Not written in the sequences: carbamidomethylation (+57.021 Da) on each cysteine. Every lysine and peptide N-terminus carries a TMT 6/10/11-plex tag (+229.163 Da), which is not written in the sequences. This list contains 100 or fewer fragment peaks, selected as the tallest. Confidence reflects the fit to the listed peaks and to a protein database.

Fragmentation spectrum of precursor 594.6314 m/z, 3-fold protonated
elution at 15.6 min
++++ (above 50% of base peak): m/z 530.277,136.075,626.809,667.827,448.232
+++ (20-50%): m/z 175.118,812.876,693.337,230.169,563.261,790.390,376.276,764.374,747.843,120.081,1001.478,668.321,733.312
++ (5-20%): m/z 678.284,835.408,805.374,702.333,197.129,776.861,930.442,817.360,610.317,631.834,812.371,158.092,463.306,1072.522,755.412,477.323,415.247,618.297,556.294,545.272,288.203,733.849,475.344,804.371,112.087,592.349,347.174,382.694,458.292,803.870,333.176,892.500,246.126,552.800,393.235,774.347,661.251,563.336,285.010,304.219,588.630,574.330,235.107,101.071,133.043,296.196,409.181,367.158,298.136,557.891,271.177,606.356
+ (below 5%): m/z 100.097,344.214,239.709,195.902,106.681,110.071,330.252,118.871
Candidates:
  GQDYAALRDDCLR (very strong)
Elemental formula: C71[13C]4H121N22[15N]O25S; Calculated mass: 1780.8729 Da; Precursor mass error: -0.3 ppm; Intensity explained: 61%; Bonds covered: 10 of 12; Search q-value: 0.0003; Order not shown by the fragments: G1-Q2, L7-R8
What each peak is: 175.118: y_1; 288.203: y_2; 448.232: y_3; 563.261: y_4; 678.284: y_5; 545.272: y_9(2+); 626.809: y_10(2+); 415.247: b_2; 530.277: b_3; 693.337: b_4; 764.374: b_5; 835.408: b_6; 552.800: b_8(2+); 610.317: b_9(2+); 667.827: b_10(2+); 747.843: b_11(2+); 158.092: y_1-NH3; 271.177: y_2-NH3; 661.251: y_5-NH3; 817.360: y_6-NH3; 409.181: y_6-NH3(2+); 930.442: y_7-NH3; 1001.478: y_8-NH3; 1072.522: y_9-NH3; 618.297: y_10-NH3(2+); 588.630: prec-H2O(3+); 235.107: internal-YA; 101.071: Imm-Q; 112.087: Imm-R-NH3; 133.043: Imm-C(cam); 136.075: Imm-Y; 230.169: cleaved tag

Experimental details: Organism of origin: Gallus gallus. Conditions of this sample: strain: specific-pathogen-free chicken; material: bursa of Fabricius; fraction: 5. The proteins were cleaved with trypsin. The peptide ions were fragmented by HCD; the mass spectrometer was Q Exactive Plus.